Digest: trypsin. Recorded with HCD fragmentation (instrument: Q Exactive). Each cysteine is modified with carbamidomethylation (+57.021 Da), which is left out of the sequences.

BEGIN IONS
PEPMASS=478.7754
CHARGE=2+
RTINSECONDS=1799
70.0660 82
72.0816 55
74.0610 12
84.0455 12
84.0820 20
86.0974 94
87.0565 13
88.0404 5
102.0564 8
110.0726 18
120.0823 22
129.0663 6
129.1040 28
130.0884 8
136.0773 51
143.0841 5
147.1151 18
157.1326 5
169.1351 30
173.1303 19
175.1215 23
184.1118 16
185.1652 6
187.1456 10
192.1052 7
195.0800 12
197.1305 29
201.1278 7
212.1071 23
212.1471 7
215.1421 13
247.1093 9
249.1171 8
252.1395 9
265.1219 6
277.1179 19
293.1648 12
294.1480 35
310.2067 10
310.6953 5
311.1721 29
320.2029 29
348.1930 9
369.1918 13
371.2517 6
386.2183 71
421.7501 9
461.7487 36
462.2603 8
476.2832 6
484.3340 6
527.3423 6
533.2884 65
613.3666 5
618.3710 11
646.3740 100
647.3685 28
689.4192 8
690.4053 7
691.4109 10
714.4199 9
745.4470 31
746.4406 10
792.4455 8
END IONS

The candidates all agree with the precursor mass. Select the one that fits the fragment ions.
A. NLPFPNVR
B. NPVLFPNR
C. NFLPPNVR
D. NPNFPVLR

Option B. The b and y ions that match come to 2 for A, 8 for B, 2 for C and 4 for D.

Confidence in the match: 99%
Peak identities: 70.07 (immonium P), 72.08 (immonium V), 86.10 (immonium L/I), 87.06 (a1), 120.08 (immonium F), 169.14 (internal-PV-CO), 175.12 (y1), 184.11 (a2), 195.08 (b2-NH3), 197.13 (internal-PV), 212.11 (b2), 293.16 (b3-H2O), 294.15 (b3-NH3), 311.17 (b3), 369.19 (y3-NH3), 386.22 (y3), 421.75 (y7++), 533.29 (y4), 646.37 (y5), 745.45 (y6)